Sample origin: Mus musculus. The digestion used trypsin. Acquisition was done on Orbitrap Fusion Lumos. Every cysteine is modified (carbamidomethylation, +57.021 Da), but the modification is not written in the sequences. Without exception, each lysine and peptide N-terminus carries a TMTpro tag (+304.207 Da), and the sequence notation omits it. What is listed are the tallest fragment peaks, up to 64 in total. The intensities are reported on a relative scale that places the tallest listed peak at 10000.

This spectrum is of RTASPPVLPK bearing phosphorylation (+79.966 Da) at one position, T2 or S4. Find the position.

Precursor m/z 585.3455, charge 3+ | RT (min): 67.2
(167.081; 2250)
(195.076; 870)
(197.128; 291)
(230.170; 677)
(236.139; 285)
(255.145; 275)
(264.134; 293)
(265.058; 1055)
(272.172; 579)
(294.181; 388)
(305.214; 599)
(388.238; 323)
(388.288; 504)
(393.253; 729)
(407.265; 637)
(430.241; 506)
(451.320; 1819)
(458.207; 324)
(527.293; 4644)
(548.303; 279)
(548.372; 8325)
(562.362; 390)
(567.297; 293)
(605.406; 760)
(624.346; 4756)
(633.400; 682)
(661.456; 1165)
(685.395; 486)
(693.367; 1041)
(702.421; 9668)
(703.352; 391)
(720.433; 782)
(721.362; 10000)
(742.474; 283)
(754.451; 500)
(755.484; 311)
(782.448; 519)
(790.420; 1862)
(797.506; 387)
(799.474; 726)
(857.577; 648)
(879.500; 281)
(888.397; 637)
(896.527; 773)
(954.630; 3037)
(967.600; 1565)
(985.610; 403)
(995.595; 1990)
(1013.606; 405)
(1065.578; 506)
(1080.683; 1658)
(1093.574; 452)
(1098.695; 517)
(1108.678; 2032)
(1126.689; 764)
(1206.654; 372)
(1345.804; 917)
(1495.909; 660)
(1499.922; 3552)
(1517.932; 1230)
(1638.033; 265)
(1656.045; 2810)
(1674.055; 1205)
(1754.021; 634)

The modified site is S4, giving RTAS[Phospho]PPVLPK. What is seen for b2 at 562.362 and b3 at 633.400 fits S4 and does not fit T2.

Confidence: firm, 99%
Assigned peaks: 294.181 int(PPV), 305.214 cleaved tag, 407.265 int(PPVL), 451.320 y1, 548.372 y2, 562.362 b2, 605.406 a3, 633.400 b3, 661.456 y3, 702.421 b4-H3PO4, 799.474 b5-H3PO4, 857.577 y5, 896.527 b6-H3PO4, 954.630 y6, 995.595 b7-H3PO4, 1065.578 a7, 1093.574 b7, 1108.678 b8-H3PO4, 1206.654 b8, 1754.021 parent